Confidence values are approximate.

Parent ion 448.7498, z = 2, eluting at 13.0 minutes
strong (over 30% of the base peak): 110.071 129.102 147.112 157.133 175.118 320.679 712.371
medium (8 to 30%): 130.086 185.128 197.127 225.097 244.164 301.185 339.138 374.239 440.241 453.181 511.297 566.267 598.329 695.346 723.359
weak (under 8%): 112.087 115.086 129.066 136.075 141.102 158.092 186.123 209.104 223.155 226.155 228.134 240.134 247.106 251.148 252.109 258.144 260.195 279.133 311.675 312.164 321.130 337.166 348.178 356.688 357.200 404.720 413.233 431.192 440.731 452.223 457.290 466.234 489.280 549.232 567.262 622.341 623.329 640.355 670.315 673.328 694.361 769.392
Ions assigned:
y1+ +K	147.11
y2+ +L	260.20
y3+ +N	374.24
y4+ +H	511.30
y5+ +S	598.33
y6+ +N	712.37
y6++	356.69
y7++ +L	413.23
b2+ +AL	185.13
y1-H2O+	129.10
y1-NH3+	130.09
y6-H2O+	694.36
y6-NH3+	695.35
y6-NH3++	348.18
y7-NH3++	404.72
a2+	157.13
precursor-NH3++	440.24
internal SH	225.10
internal LN	228.13
internal HN	252.11
internal NSH-H2O	321.13
internal NSH	339.14
internal LNSH	452.22
internal NSHN	453.18
imm(H)	110.07
Ranking: {"ALNSHNLK": "99%"}
Mods: none
Error: -2.8 ppm
Share of listed intensity explained: 63%
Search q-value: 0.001
Measured neutral mass: 895.485 Da
Residues whose order the peaks leave open: none

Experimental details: Proteins were digested with trypsin. Precursors were fragmented using HCD; instrument: Orbitrap Exploris 480.